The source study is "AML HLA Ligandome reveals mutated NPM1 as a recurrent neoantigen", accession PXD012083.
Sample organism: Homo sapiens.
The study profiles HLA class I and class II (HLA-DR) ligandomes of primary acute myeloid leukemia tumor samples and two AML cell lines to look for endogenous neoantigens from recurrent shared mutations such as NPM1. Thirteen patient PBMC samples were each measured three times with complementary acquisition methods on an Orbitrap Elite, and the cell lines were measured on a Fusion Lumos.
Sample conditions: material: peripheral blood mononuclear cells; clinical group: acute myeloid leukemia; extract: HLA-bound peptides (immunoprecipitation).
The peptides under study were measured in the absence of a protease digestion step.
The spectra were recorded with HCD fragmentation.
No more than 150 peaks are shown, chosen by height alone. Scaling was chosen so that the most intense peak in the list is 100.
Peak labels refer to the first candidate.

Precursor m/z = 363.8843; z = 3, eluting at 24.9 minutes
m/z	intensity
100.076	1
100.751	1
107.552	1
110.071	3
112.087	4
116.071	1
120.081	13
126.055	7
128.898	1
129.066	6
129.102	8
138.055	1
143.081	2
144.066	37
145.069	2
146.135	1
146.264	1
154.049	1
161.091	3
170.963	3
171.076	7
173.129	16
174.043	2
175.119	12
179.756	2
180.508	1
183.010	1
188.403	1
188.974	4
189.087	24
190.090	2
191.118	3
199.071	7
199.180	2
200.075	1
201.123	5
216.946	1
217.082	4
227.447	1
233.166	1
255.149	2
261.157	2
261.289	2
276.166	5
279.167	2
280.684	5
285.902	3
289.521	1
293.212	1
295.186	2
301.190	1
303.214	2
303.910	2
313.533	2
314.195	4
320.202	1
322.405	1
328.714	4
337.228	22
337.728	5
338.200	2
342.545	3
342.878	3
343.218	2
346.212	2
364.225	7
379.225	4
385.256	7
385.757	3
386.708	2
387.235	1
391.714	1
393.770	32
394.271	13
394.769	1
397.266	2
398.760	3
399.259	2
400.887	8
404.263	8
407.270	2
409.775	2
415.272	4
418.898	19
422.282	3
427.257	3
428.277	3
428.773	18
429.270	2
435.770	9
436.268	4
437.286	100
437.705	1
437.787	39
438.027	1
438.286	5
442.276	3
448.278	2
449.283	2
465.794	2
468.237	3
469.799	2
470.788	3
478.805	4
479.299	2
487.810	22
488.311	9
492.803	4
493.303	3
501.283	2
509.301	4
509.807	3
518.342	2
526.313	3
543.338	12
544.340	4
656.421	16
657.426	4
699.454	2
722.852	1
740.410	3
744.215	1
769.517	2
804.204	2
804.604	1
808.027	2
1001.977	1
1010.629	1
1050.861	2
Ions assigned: 175.12 [y1 +R]; 276.17 [y2 +T]; 404.26 [y3 +K]; 280.68 [y4(2+) +R]; 337.23 [y5(2+) +I]; 393.77 [y6(2+) +L]; 437.29 [y7(2+) +S]; 487.81 [y8(2+) +T]; 217.08 [b2 +DT]; 387.24 [y3-NH3]; 543.34 [y4-NH3]; 656.42 [y5-NH3]; 328.71 [y5-NH3(2+)]; 385.26 [y6-NH3(2+)]; 428.28 [y7-H2O(2+)]; 428.77 [y7-NH3(2+)]; 478.81 [y8-H2O(2+)]; 479.30 [y8-NH3(2+)]; 199.07 [b2-H2O]; 189.09 [a2]; 173.13 [internal-SL-CO]; 201.12 [internal-SL]; 112.09 [immonium R-NH3]; 190.09 [a2 13C]; 200.08 [b2-H2O 13C]; 337.73 [y5(2+) 13C]; 385.76 [y6-NH3(2+) 13C]; 394.27 [y6(2+) 13C]; 394.77 [y6(2+) 13C2]; 429.27 [y7-NH3(2+) 13C]; 437.79 [y7(2+) 13C]; 438.29 [y7(2+) 13C2]; 488.31 [y8(2+) 13C]; 544.34 [y4-NH3 13C]; 657.43 [y5-NH3 13C]
Peptide: DTSLIRKTR, 0.98
Elemental formula: C45H84N16O15; Theoretical neutral mass: 1088.6302 Da; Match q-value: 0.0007; Organism: Homo sapiens